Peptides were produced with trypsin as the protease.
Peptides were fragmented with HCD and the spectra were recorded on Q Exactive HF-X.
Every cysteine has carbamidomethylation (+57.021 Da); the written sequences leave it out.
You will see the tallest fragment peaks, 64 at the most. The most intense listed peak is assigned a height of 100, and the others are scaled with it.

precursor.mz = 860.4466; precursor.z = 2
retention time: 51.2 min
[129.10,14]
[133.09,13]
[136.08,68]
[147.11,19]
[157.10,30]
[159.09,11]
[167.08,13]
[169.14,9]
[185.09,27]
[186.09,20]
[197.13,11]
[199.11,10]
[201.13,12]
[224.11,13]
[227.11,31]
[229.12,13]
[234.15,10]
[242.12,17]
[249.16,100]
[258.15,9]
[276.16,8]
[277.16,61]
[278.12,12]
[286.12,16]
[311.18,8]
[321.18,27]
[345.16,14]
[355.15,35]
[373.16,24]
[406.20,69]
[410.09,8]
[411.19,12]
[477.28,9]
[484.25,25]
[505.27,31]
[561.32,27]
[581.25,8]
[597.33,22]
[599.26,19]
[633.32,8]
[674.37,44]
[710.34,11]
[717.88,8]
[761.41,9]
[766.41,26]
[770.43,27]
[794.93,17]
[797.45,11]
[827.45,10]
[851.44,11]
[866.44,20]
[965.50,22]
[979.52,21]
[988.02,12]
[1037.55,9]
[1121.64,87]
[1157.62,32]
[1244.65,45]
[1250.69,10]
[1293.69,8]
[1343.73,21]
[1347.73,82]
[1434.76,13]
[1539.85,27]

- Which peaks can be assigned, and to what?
  - y1 +K, 147.11
- y2 +S, 234.15
- y3 +S, 321.18
- y4 +Y, 484.25
- y5 +L, 597.33
- y7 +TV, 797.45
- y10 +PNL, 1121.64
- y10++, 561.32
- y11 +E, 1250.69
- y12 +P, 1347.73
- y12++, 674.37
- y13 +S, 1434.76
- y13++, 717.88
- y14++ +P, 766.41
- y15++ +G, 794.93
- b3 +MGP, 286.12
- b4 +S, 373.16
- b6 +PE, 599.26
- y1-H2O, 129.10
- b4-H2O, 355.15
- b6-H2O, 581.25
- a4, 345.16
- precursor-H2O++, 851.44
- internal PS-CO, 157.10
- internal PS-H2O, 167.08
- internal PS, 185.09
- internal PE-CO, 199.11
- internal TV, 201.13
- internal GPS-H2O, 224.11
- internal PE, 227.11
- internal GPS, 242.12
- internal LY-CO, 249.16
- internal LY, 277.16
- internal PSPE, 411.19
- internal TVLY, 477.28
- immonium Y, 136.08

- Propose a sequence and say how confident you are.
  * MGPSPEPNLTVLYSSK, 0.99

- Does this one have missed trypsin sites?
  There are none.

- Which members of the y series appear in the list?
  y1, y2, y3, y4, y5, y7, y10, y11, y12, y13, y14 and y15.

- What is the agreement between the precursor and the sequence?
  Referenced to the computed m/z of 860.4347, the error is +13.8 ppm.

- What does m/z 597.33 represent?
  You are looking at y5 at m/z 597.33, which corresponds to the last 5 residues (LYSSK), charge 1+.